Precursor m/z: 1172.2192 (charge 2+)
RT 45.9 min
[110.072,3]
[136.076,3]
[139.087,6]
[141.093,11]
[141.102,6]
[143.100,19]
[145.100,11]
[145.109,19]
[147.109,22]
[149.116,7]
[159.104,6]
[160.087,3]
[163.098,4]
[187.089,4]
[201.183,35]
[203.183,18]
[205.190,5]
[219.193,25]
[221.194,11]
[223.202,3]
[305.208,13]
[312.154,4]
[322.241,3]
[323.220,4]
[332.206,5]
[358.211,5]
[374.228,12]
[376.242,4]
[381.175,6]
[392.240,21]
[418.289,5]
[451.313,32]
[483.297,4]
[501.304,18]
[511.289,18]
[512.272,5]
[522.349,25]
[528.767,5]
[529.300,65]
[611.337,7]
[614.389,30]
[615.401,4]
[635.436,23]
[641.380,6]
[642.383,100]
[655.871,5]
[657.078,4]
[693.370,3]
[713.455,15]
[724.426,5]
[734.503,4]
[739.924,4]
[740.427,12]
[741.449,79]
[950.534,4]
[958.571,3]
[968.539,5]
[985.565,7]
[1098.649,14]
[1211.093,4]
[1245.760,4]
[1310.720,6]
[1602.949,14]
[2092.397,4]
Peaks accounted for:
ion	m/z
immonium H	110.072
tag ion	305.208
internal PDV	312.154
internal PFL	358.211
b1	392.240
y1	451.313
a2	501.304
b2-H2O	511.289
y2	522.349
b2	529.300
internal PDVSLV	611.337
a3	614.389
y3	635.436
b3	642.383
b9++	655.871
a4	713.455
y4	734.503
b4	741.449
b6	985.565
b7	1098.649
y9	1245.760
b9	1310.720
y12	1602.949
Ranked matches:
1. (+304.21)-SHLVPFLPDVSLVLAK(+304.21), near certain, 99%
Mods: an iTRAQ 8-plex tag on the N-terminus and an iTRAQ 8-plex tag on K16
Molecular formula: C97[13C]14H183N25[15N]2O27
Error: +2.2 ppm
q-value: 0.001
Protein's organism: Microcystis aeruginosa
Neutral mass: 2342.424 Da
Order taken from the database: P5-F6, P8-D9, V10-L12

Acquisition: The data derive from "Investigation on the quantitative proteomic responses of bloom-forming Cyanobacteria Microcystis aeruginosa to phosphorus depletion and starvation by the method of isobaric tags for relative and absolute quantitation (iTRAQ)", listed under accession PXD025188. The specimen is from Microcystis aeruginosa. Sample details: strain: FACHB-905; material: cells; medium: BG-11 with varied phosphorus; time: 7 days; mixed conditions: phosphorus 5.4 mg/L (2 replicates), 0.054 mg/L (3 replicates), 0 mg/L (3 replicates); fraction: SCX fraction 10. The sample was digested using trypsin. Note that the data were acquired on Q Exactive HF with HCD fragmentation.